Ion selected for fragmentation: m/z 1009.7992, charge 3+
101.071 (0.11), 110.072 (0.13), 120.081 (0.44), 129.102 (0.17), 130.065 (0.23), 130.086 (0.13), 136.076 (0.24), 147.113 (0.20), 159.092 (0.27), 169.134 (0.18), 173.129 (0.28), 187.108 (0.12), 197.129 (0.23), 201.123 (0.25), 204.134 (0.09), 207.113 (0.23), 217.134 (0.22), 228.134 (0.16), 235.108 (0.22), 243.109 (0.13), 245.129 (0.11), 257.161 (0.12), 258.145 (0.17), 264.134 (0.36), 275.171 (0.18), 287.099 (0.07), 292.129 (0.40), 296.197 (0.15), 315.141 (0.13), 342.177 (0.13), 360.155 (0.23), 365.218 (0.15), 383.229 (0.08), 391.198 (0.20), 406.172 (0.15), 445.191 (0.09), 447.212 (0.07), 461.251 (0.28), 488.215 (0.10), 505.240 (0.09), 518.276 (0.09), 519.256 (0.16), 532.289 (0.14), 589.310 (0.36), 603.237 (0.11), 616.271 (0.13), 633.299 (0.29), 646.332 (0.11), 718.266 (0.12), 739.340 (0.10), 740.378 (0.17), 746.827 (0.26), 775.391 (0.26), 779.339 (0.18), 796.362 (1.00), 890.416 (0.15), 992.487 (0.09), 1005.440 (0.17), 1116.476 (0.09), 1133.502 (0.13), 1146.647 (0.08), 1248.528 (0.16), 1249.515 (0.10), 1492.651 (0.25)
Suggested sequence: [Carbamidomethyl]-SFVQNYPVVSIEDPFDQDDWGAWQK (confidence 60%)
Observed mass: 3026.376 Da
Fragment annotation:
101.071 (0.11) [immonium Q], 110.072 (0.13) [?], 120.081 (0.44) [immonium F], 129.102 (0.17) [y1-18], 130.065 (0.23) [?], 130.086 (0.13) [y1-17], 136.076 (0.24) [immonium Y], 147.113 (0.20) [y1], 159.092 (0.27) [immonium W], 169.134 (0.18) [internal PV-28], 173.129 (0.28) [internal SI-28], 187.108 (0.12) [internal VS], 197.129 (0.23) [internal PV], 201.123 (0.25) [internal SI], 204.134 (0.09) [?], 207.113 (0.23) [?], 217.134 (0.22) [internal PF-28], 228.134 (0.16) [internal VQ], 235.108 (0.22) [?], 243.109 (0.13) [internal QN], 245.129 (0.11) [internal PF], 257.161 (0.12) [y2-18], 258.145 (0.17) [y2-17], 264.134 (0.36) [a2], 275.171 (0.18) [y2], 287.099 (0.07) [?], 292.129 (0.40) [b2], 296.197 (0.15) [internal PVV], 315.141 (0.13) [?], 342.177 (0.13) [internal VQN], 360.155 (0.23) [internal DPF], 365.218 (0.15) [?], 383.229 (0.08) [internal PVVS], 391.198 (0.20) [b3], 406.172 (0.15) [internal QNY], 445.191 (0.09) [internal SIED], 447.212 (0.07) [?], 461.251 (0.28) [y3], 488.215 (0.10) [internal PFDQ], 505.240 (0.09) [internal VQNY], 518.276 (0.09) [?], 519.256 (0.16) [b4], 532.289 (0.14) [y4], 589.310 (0.36) [y5], 603.237 (0.11) [internal PFDQD], 616.271 (0.13) [b5-17], 633.299 (0.29) [b5], 646.332 (0.11) [?], 718.266 (0.12) [internal PFDQDD], 739.340 (0.10) [?], 740.378 (0.17) [?], 746.827 (0.26) [y12(2+)], 775.391 (0.26) [y6], 779.339 (0.18) [b6-17], 796.362 (1.00) [b6], 890.416 (0.15) [y7], 992.487 (0.09) [b8], 1005.440 (0.17) [y8], 1116.476 (0.09) [y9-17], 1133.502 (0.13) [y9], 1146.647 (0.08) [?], 1248.528 (0.16) [y10], 1249.515 (0.10) [?], 1492.651 (0.25) [y12]

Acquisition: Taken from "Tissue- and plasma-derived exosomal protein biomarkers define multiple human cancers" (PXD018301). Species listed for the study: Homo sapiens and Mus musculus. Recorded for this sample: strain: 4T1 (breast cancer cell line); material: exosomes from cell culture supernatant; extract: sequential ultracentrifugation, tryptic digest. For digestion, trypsin was used. Ion dissociation was performed by HCD.